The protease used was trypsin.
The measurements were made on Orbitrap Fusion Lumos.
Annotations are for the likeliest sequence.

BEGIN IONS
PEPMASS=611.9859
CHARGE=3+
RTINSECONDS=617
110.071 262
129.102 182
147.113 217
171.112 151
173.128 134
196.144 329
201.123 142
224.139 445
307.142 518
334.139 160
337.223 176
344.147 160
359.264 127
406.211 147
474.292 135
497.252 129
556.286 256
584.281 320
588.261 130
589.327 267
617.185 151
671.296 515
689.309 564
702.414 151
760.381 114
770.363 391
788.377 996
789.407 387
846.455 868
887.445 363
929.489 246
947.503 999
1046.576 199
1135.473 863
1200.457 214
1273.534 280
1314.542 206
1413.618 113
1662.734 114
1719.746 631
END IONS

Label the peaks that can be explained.
147.113 y1 +K; 359.264 y3 +LV; 474.292 y4 +D; 846.455 y8; 947.503 y9 +T; 1046.576 y10 +V; 588.261 b5; 689.309 b6 +T; 788.377 b7 +V; 887.445 b8 +V; 129.102 y1-H2O; 929.489 y9-H2O; 671.296 b6-H2O; 770.363 b7-H2O; 760.381 a7; 173.128 internal TV-CO; 201.123 internal TV; 344.147 internal LDD

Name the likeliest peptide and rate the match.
{"KENSETVVTGSLDDLVK": "99%"}

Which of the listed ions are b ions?
b5, b6, b7 and b8.

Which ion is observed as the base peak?
The ion y9 gives the peak at m/z 947.503; it corresponds to the last 9 residues (TGSLDDLVK), charge 1+.

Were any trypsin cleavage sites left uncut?
Yes: after K1 (1 in all).

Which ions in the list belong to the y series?
y1, y3, y4, y8, y9 and y10.